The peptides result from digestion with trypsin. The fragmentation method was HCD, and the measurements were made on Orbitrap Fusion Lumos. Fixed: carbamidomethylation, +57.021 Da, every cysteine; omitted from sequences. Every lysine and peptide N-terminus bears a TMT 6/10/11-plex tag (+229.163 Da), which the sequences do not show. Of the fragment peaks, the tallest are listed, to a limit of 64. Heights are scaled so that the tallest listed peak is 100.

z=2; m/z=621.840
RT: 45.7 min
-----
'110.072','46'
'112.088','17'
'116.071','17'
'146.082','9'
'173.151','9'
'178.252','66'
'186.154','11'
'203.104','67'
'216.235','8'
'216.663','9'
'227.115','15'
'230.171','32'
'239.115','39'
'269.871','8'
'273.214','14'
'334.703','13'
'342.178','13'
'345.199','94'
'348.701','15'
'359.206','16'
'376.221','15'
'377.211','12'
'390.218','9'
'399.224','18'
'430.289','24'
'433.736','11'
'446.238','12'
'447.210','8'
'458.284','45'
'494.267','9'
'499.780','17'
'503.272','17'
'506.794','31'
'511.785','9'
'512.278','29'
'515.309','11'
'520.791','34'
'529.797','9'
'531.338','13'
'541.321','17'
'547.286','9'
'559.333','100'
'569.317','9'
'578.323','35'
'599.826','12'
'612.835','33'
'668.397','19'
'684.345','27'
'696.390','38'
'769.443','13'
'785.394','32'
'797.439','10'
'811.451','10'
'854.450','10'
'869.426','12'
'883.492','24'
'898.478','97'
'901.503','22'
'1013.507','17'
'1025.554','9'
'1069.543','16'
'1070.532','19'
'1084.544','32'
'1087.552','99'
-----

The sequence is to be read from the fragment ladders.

The neutral mass of the precursor (m/z 621.840, 2+) is 1241.665 Da.

We read the y series from the C-terminus, starting from water plus a proton (19.018):
y2 203.104: +184.086 = tentatively P + S, order unknown
y3 359.206: +156.102 = R
y4 446.238: +87.032 = S
y5 547.286: +101.048 = T
y6 684.345: +137.059 = H
y7 785.394: +101.049 = T
y8 898.478: +113.084 = L/I
Intact peptide (MH+) less the final y ion: 344.19 = D with the terminal +229.16

Stepping through the b ions from the N-terminus, beginning from a proton (1.007):
b1 345.199: +344.192 = D with the terminal +229.16
b2 458.284: +113.085 = L/I
b3 559.333: +101.049 = T
b4 696.390: +137.057 = H
b5 797.439: +101.049 = T

Result: DLTHTSR(184.086 Da), incomplete where a mass is shown. L = Leu or Ile.

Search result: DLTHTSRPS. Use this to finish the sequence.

184.086 = PS (calculated 184.085)
Whole peptide: calculated 1241.657 Da, measured 1241.665.

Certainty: 0.99
Peak annotations:
ion	m/z
H immonium	110.072
R-NH3 immonium	112.088
y2	203.104
whole tag	230.171
int(TH)	239.115
y3-NH3	342.178
b1	345.199
b4^2	348.701
y3	359.206
b5-H2O^2	390.218
b5^2	399.224
a2	430.289
b6-H2O^2	433.736
y4	446.238
b2	458.284
b7-H2O^2	511.785
b7-NH3^2	512.278
b7^2	520.791
a3	531.338
b3-H2O	541.321
y5	547.286
b3	559.333
b8^2	569.317
prec-H2O^2	612.835
a4	668.397
y6	684.345
b4	696.390
a5	769.443
y7	785.394
b5	797.439
y8	898.478